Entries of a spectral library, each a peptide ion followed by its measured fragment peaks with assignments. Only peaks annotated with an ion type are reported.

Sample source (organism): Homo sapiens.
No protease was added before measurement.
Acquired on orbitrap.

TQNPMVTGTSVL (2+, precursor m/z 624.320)
86.0951	100	imm L/I
101.0712	8	imm Q
104.0528	6	imm M
132.1016	23	y1
213.0856	7	b2-NH3
230.1130	61	b2
231.1693	19	y2
327.1275	6	b3-NH3
328.1653	10	internal PMV
343.1421	12	internal NPM
344.1555	19	b3
423.1977	10	b4-H2O
442.2141	18	internal NPMV
555.2263	7	b5-NH3
572.2469	23	b5
654.2897	24	b6-NH3
671.3180	50	b6
772.3643	11	b7
Posterior probability: 0.99

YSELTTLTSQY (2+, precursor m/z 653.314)
101.0714	27	imm Q
102.0552	7	imm E
136.0757	100	imm Y
171.0764	8	internal TS-H2O
182.0814	52	y1
187.1437	7	internal LT-CO
189.0865	9	internal TS
197.1272	5	internal LT-H2O
199.0705	10	internal SE-H2O
215.1391	17	internal LT
216.0979	38	internal SQ
217.0813	9	internal SE
223.1073	19	a2
233.0920	14	b2-H2O
251.1027	16	b2
292.1292	30	y2-H2O
293.1122	37	y2-NH3
298.1765	11	internal LTT-H2O
299.1351	6	internal TSQ-H2O
310.1391	17	y2
316.1856	6	internal LTT
317.1451	7	internal TSQ
330.1664	10	internal SEL
362.1342	27	b3-H2O
380.1443	38	b3
397.1712	9	y3
481.1920	4	y4-NH3
493.2271	9	b4
576.2639	10	b5-H2O
594.2772	4	b5
677.3143	8	b6-H2O
695.3246	4	b6
790.3972	7	b7-H2O
Posterior probability: 0.99

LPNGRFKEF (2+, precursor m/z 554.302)
84.0813	34	imm K-NH3
86.0970	23	imm L/I
102.0552	2	imm E
120.0807	13	imm F
166.0861	8	y1
183.1492	5	a2
211.1437	2	b2
212.1015	2	internal PN
276.1710	2	internal FK
277.1187	8	y2-H2O
449.2359	1	y7²⁺
471.7591	4	b8²⁺
488.7535	4	y8-H2O²⁺
545.7859	2	precursor-NH3²⁺
700.3885	7	internal PNGRFK
783.4171	5	y6
813.4677	5	b7
880.4303	2	y7-NH3
897.4544	31	y7
977.4764	11	y8-NH3
994.5077	100	y8
Posterior probability: 0.99